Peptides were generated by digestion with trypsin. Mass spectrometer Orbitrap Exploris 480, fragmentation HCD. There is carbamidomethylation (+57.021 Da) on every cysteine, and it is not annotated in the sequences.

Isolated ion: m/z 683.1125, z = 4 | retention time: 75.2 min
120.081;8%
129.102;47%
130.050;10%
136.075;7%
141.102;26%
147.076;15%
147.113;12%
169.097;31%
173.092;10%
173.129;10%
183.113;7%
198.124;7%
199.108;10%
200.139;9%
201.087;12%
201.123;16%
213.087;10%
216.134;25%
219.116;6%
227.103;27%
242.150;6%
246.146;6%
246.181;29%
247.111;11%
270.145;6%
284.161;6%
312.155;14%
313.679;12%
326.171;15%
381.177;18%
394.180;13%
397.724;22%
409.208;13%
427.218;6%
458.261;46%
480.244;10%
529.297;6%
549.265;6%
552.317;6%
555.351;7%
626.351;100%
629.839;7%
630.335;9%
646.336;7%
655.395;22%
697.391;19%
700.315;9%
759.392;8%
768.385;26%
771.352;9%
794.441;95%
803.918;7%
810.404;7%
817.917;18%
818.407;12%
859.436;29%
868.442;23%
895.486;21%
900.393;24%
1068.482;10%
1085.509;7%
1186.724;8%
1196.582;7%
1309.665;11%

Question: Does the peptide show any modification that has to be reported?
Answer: No, none to report.

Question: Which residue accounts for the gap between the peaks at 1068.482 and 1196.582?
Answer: The difference is 128.100, which corresponds to lysine (K), residue mass 128.095.

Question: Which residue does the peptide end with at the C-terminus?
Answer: Lysine, written K.

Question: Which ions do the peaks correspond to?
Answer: 626.351 (y6+), 794.441 (y8+), 129.102 (y1-H2O+), 458.261 (y4+), 169.097 (internal PA), 246.181 (y2+), 859.436 (b16-H2O++), 227.103 (internal PE), 768.385 (b14++), 141.102 (internal PA-CO), 216.134 (internal SK), 900.393 (b8+), 868.442 (b16++), 397.724 (y8++), 895.486 (y9+), 697.391 (y7+), 817.917 (b15++), 381.177 (internal PAPD), 201.123 (internal VT), 326.171 (internal PEV), 312.155 (internal PDV), 313.679 (y6++), 147.113 (y1+), 201.087 (b2+), 1309.665 (b12+), 1068.482 (b10+), 173.129 (internal VT-CO), 173.092 (a2+), 213.087 (internal PD), 199.108 (internal TP), 480.244 (internal PAPDV), 200.139 (internal AK), 771.352 (b7+), 198.124 (internal SK-H2O), 646.336 (b12-H2O++), 183.113 (internal VT-H2O), 1196.582 (b11+), 529.297 (y5+), 549.265 (internal PAPAPD), 427.218 (internal PEVT), 270.145 (internal TPA)

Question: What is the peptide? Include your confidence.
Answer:
#1 AESKPEEEPAKLPEVTVTPAPAPDVK, probability 0.99

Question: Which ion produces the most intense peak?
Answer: For m/z 626.351, the assignment is y6+: the last 6 residues (PAPDVK), charge 1+.

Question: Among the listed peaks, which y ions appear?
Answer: y1, y2, y4, y5, y6, y7, y8 and y9.